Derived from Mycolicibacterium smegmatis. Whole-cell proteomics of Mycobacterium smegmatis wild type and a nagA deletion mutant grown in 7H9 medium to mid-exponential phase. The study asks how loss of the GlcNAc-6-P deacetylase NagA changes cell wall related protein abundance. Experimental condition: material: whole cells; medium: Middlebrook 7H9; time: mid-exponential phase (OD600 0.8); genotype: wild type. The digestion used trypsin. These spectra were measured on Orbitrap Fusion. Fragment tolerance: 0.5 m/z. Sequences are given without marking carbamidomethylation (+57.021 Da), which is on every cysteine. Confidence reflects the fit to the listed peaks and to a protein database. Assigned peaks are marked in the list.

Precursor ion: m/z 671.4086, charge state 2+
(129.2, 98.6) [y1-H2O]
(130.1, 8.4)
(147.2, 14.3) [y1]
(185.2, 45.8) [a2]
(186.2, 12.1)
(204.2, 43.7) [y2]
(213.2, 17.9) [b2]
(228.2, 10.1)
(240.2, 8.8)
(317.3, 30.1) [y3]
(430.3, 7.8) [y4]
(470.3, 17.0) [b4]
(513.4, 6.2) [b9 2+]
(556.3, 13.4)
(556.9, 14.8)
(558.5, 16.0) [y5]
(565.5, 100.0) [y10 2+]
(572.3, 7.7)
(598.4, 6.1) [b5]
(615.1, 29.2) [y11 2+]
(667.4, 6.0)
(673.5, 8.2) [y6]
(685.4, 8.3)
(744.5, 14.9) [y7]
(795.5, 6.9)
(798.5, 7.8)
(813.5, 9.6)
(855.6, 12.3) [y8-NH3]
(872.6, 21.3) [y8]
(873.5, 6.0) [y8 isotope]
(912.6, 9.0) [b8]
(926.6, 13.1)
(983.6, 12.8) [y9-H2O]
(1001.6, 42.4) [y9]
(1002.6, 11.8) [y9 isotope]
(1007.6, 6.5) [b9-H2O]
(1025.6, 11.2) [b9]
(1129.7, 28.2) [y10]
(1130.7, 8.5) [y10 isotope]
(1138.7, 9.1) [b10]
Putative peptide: IVKEQADKILGK (99%)
Formula: C60H108N16O18
Precursor error: -0.1 ppm
Intensity explained: 83%
Cleavages seen: 11 of 11
Protein's organism: Mycolicibacterium smegmatis
Neutral mass: 1340.803 Da
Residues whose order the peaks leave open: none